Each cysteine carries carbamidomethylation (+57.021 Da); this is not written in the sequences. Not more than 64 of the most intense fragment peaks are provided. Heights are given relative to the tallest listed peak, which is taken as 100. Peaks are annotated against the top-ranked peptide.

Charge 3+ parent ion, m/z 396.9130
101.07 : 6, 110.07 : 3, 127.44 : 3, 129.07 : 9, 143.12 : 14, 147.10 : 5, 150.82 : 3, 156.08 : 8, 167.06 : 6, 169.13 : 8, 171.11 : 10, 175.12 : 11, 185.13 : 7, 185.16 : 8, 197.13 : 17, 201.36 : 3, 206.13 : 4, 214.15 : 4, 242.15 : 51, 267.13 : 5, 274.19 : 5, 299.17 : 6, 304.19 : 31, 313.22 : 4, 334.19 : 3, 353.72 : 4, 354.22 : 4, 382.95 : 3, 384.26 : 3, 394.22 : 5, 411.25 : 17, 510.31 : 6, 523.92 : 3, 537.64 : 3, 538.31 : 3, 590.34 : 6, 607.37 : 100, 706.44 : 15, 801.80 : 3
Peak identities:
  175.12 y1
  274.19 y2
  411.25 y3
  206.13 y3++
  510.31 y4
  607.37 y5
  304.19 y5++
  706.44 y6
  353.72 y6++
  129.07 b2
  242.15 b3
  299.17 b4
  394.22 y3-NH3
  590.34 y5-NH3
  101.07 a2
  214.15 a3
  143.12 int. GL-CO
  169.13 int. VP-CO
  171.11 int. GL
  185.13 int. AL
  197.13 int. VP
  334.19 int. PVH
  110.07 Imm-H
Candidate: AGLGALVPVHVR (confident)
PTMs: none
Formula: C54H93N17O13
Precursor mass error: +2.8 ppm
Share of listed intensity explained: 84%
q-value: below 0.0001
From protein: Cilia- and flagella-associated protein 43 (CHLRE_08g374700v5, A0A2K3DHL8)
Location: 1135-1146
Protein's organism: Chlamydomonas reinhardtii

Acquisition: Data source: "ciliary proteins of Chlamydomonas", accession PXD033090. The sample material stems from Chlamydomonas reinhardtii. Sample details: strain: 21gr (CC-1690, mt+); genotype: wild type; material: cilia. For digestion, trypsin was used. Run on Q Exactive HF, fragmented with HCD.